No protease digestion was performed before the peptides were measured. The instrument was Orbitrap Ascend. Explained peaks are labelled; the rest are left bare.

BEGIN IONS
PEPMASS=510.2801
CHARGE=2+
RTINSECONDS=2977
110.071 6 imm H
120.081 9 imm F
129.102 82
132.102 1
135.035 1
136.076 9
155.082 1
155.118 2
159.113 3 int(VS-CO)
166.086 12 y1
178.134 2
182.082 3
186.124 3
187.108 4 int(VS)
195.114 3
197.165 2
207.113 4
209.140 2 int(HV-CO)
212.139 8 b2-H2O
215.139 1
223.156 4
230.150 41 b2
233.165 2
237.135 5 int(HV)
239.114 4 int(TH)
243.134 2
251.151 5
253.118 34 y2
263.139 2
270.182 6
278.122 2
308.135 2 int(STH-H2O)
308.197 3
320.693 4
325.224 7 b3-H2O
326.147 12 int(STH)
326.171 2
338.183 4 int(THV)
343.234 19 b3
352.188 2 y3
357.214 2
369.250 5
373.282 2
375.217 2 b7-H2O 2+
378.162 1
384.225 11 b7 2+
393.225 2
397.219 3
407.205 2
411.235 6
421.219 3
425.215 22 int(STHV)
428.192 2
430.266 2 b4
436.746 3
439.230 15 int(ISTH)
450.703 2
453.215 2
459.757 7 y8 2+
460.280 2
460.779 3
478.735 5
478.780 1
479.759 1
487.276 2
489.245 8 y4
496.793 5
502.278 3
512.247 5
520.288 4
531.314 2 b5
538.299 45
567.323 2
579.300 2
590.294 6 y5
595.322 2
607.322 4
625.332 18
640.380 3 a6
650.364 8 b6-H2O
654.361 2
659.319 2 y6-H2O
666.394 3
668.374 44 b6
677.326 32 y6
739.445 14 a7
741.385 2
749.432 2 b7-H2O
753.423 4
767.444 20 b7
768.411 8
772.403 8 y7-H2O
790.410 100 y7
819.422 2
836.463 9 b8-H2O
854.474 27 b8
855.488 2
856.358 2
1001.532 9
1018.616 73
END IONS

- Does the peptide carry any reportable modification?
  No modification to report.

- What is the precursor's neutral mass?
  It comes to 1018.546 Da, via (m/z − 1.00728) × 2.

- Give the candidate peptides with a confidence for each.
  TKISTHVSF, 99%

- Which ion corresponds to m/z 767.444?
  What appears at m/z 767.444 is b7, namely the first 7 residues (TKISTHV), charge 1+.

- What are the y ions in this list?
  y1, y2, y3, y4, y5, y6, y7 and y8.

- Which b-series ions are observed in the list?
  b2, b3, b4, b5, b6, b7 and b8.